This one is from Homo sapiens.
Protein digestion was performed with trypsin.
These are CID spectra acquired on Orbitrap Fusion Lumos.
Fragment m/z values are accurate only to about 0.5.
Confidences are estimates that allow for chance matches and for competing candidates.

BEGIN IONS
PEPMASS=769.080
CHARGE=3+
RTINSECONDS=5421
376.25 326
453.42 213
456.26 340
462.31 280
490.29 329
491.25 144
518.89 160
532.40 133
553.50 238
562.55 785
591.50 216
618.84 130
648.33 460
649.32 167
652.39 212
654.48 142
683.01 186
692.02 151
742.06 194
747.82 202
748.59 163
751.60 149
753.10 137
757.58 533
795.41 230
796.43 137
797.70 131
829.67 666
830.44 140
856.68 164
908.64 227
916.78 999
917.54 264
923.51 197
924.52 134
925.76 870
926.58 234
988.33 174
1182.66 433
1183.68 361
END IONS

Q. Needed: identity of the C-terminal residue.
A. That is lysine (K).

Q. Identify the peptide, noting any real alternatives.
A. LTLQPVDNSTISLQM(ox)GTNK(tmt)
Assignment confidence: 0.99
Also possible: none

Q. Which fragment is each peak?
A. 376.25 -> y_1, 456.26 -> b_4, 462.31 -> y_6^2+, 490.29 -> y_2, 491.25 -> y_2 isotope, 518.89 -> y_7^2+, 562.55 -> y_8^2+, 591.50 -> y_3, 618.84 -> y_9^2+, 648.33 -> y_4, 649.32 -> y_4 isotope, 652.39 -> b_6, 683.01 -> b_13-H2O^2+, 692.02 -> b_13^2+, 795.41 -> y_5, 796.43 -> y_5 isotope, 829.67 -> b_15^2+, 908.64 -> b_17^2+, 923.51 -> y_6, 924.52 -> y_6 isotope, 925.76 -> y_15^2+, 1182.66 -> b_11, 1183.68 -> b_11 isotope